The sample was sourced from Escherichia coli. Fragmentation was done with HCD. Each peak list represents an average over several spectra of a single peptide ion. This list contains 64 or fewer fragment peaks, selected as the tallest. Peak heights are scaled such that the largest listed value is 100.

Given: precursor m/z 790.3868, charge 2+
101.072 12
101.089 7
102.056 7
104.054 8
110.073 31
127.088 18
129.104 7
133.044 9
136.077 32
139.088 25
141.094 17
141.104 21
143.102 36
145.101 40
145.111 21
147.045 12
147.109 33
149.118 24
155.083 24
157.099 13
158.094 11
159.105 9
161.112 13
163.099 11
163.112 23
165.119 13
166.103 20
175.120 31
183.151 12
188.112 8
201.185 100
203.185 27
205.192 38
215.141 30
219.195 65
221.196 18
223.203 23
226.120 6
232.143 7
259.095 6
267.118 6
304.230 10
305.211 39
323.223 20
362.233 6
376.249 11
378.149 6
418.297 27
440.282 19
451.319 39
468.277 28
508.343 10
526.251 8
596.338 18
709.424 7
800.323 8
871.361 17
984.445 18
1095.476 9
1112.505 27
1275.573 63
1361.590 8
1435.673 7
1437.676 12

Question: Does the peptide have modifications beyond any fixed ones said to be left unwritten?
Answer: Yes, it bears an iTRAQ 8-plex tag on the N-terminus and carbamidomethylation on C6.

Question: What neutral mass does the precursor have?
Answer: Using (m/z − 1.00728) × 2, the mass is 1578.759 Da.

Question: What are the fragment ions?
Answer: 101.072 -> imm Q | 104.054 -> imm M | 133.044 -> imm C(cam) | 136.077 -> imm Y | 158.094 -> y1-NH3 | 175.120 -> y1 | 232.143 -> y2 | 305.211 -> whole tag | 440.282 -> a1 | 468.277 -> b1 | 526.251 -> y4 | 596.338 -> b2 | 709.424 -> b3 | 800.323 -> y6 | 871.361 -> y7 | 984.445 -> y8 | 1095.476 -> y9-NH3 | 1112.505 -> y9

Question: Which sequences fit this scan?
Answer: [iTRAQ8plex]-YQLANC[Carbamidomethyl]YMGR
Conf.: secure, 99%
Other contenders: none

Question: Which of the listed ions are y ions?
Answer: y1, y2, y4, y6, y7, y8 and y9.

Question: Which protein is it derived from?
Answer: Fructose-bisphosphate aldolase class 1 (fbaB, P0A991), residues 274 to 283.

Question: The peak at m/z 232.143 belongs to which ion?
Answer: Assignment for m/z 232.143: y2, i.e. the last 2 residues (GR), charge 1+.

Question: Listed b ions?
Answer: b1, b2 and b3.